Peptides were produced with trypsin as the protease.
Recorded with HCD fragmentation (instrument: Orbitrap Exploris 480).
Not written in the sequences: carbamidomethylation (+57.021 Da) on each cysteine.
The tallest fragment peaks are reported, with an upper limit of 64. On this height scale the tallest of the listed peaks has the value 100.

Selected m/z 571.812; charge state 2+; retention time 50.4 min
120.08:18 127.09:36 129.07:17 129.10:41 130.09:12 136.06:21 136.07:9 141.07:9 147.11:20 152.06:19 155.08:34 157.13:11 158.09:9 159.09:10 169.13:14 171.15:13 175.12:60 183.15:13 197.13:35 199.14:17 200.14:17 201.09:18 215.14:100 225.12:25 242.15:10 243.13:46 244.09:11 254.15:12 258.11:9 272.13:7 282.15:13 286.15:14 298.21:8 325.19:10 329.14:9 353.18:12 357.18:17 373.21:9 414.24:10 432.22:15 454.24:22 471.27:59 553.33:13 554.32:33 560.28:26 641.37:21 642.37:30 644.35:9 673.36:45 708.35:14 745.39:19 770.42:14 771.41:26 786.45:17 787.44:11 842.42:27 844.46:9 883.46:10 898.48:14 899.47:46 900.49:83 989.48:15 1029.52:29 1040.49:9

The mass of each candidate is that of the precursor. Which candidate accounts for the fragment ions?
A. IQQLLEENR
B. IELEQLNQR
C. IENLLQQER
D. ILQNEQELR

Choice C (IENLLQQER). The matched b and y ions number 3 for A, 4 for B, 9 for C and 2 for D.

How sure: 0.99
Fragment annotation: y(1) at 175.12 | y(3) at 432.22 | y(4) at 560.28 | y(5) at 673.36 | y(6) at 786.45 | y(7) at 900.49 | y(8) at 1029.52 | b(2) at 243.13 | b(3) at 357.18 | y(1)-NH3 at 158.09 | y(2)-H2O at 286.15 | y(7)-NH3 at 883.46 | b(2)-H2O at 225.12 | a(2) at 215.14